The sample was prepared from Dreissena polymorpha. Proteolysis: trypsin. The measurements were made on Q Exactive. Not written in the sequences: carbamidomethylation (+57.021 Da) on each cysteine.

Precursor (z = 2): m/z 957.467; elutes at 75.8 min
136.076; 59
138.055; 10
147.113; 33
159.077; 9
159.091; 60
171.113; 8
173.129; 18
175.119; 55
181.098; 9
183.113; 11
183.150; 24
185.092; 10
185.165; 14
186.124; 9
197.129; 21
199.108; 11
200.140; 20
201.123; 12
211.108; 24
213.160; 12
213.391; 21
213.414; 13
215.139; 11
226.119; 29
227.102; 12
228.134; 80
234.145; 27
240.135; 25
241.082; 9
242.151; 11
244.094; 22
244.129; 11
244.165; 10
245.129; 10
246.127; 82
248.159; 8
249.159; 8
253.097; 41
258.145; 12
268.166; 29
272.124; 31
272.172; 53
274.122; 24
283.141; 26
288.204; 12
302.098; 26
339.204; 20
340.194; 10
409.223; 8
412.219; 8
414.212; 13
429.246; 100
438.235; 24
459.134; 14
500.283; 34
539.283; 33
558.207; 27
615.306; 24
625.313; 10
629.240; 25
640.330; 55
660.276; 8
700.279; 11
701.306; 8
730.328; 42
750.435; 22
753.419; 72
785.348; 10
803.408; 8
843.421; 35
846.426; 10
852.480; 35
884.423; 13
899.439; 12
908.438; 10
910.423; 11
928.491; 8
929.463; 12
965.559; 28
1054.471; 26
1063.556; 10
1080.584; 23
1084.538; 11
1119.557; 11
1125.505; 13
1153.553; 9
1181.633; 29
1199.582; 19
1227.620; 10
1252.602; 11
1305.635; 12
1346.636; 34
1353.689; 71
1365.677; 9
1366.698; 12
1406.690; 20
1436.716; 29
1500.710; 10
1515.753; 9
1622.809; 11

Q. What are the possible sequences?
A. VQWM[Oxidation]GDTDLVLTTGFSK (0.99)

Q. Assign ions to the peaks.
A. 228.134 (b2), 753.419 (y7), 1353.689 (y13), 159.091 (imm. W), 640.330 (y6), 852.480 (y8), 147.113 (y1), 539.283 (y5), 1181.633 (y11), 1436.716 (y14-CH4SO), 965.559 (y9), 234.145 (y2), 438.235 (y4), 211.108 (b2-NH3), 1080.584 (y10), 200.140 (a2), 414.212 (b3), 1622.809 (y15-CH4SO), 1500.710 (y14), 1063.556 (y10-NH3)

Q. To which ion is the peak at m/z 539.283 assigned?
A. For m/z 539.283, the assignment is y5: the last 5 residues (TGFSK), charge 1+.